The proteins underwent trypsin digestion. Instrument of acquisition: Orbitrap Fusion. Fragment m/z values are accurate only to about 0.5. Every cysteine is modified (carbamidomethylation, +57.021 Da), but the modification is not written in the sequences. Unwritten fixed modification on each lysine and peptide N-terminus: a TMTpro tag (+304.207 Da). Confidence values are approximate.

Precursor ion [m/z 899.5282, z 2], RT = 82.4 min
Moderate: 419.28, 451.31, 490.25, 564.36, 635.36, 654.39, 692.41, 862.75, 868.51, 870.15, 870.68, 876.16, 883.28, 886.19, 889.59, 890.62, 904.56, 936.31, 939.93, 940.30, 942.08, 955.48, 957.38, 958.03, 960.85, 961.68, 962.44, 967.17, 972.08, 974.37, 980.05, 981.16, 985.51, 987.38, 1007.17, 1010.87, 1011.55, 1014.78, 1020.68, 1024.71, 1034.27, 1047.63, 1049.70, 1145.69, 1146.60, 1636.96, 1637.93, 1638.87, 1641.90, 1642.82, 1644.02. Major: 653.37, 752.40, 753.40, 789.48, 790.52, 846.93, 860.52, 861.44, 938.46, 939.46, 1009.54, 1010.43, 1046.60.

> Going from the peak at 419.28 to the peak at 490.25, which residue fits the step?
A gap of 70.97 fits alanine (A), residue mass 71.04.

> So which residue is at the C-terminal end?
Lysine, symbol K.

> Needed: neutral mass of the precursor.
The value is 1797.042 Da, the product of (m/z − 1.00728) and 2.

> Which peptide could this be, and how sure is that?
  NAYVWAPGALK	0.99

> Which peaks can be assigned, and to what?
- 419.28: b1
- 451.31: y1
- 490.25: b2
- 564.36: y2
- 653.37: b3
- 654.39: b3 iso1
- 692.41: y4
- 752.40: b4
- 753.40: b4 iso1
- 789.48: y5
- 790.52: y5 iso1
- 860.52: y6
- 861.44: y6 iso1
- 938.46: b5
- 939.46: b5 iso1
- 1009.54: b6
- 1010.43: b6 iso1
- 1046.60: y7
- 1047.63: y7 iso1
- 1145.69: y8

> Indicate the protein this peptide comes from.
Epididymal protein 3A (EDDM3A, F7AJB1), residues 91 to 101.

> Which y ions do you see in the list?
y1, y2, y4, y5, y6, y7 and y8.

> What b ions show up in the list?
b1, b2, b3, b4, b5 and b6.